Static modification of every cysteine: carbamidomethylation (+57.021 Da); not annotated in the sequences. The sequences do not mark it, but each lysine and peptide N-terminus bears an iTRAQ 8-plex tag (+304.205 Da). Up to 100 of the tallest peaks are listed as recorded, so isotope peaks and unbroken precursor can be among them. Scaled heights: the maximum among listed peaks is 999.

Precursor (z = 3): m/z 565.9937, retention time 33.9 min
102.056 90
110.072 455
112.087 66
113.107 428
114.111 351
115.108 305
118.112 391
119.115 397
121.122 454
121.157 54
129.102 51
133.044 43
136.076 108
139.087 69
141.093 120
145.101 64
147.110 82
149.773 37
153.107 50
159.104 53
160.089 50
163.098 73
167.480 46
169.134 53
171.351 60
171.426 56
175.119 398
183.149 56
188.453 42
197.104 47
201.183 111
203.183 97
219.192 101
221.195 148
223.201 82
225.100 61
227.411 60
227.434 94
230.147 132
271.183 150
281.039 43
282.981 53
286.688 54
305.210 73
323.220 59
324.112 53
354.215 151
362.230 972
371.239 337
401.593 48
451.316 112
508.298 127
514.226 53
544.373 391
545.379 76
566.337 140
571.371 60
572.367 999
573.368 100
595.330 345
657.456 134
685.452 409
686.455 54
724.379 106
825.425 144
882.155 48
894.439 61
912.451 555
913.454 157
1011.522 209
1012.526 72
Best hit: GPLLVSTESHPVR
Probability correct: 0.99
Formula: C68[13C]7H126N21[15N]O22 | Monoisotopic mass: 1694.9622 Da | Precursor mass error: -1.7 ppm | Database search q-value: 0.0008 | Protein: Ribosomal RNA-processing protein 7 homolog A (RRP7A, A0A452G934) | Measured neutral mass: 1694.959 Da
Peak annotations:
102.056 imm E
110.072 imm H
112.087 imm R-NH3
113.107 reporter ion
114.111 reporter ion
115.108 reporter ion
118.112 reporter ion
119.115 reporter ion
121.122 reporter ion
175.119 y1
197.104 internal SH-CO
225.100 internal SH
305.210 intact tag
354.215 y3-NH3
362.230 b1
371.239 y3
508.298 y4
544.373 a3
545.379 a3 isotope
572.367 b3
573.368 b3 isotope
595.330 y5
657.456 a4
685.452 b4
686.455 b4 isotope
724.379 y6
825.425 y7
894.439 y8-H2O
912.451 y8
913.454 y8 isotope
1011.522 y9
1012.526 y9 isotope

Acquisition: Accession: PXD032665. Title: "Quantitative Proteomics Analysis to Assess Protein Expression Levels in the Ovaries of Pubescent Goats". Organism of origin: Capra hircus. The sample: strain: Anhui white goat; material: ovary; itraq mix: prepubertal and pubertal ovaries. Enzymatic digestion was performed using trypsin. These spectra were measured on Q Exactive HF.